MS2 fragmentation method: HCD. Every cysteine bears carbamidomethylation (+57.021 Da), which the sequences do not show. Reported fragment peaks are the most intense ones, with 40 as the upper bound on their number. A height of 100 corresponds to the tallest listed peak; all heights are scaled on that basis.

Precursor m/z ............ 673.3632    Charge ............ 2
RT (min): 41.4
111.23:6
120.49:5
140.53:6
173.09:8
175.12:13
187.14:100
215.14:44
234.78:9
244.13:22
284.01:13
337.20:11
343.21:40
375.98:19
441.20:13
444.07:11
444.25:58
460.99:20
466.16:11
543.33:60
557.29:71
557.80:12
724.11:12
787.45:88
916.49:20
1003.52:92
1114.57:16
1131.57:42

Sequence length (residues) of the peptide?
12 residues long.

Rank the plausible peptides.
- TLQSELMVTPAR | 0.99

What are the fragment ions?
- 175.12: y1
- 187.14: a2
- 215.14: b2
- 343.21: y3
- 444.25: y4
- 543.33: y5
- 557.29: y10-H2O++
- 787.45: y7
- 916.49: y8
- 1003.52: b9
- 1114.57: y10-NH3
- 1131.57: y10

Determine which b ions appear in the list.
b2 and b9.

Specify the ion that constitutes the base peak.
The peak at m/z 187.14 is a2: the first 2 residues (TL), charge 1+, minus CO.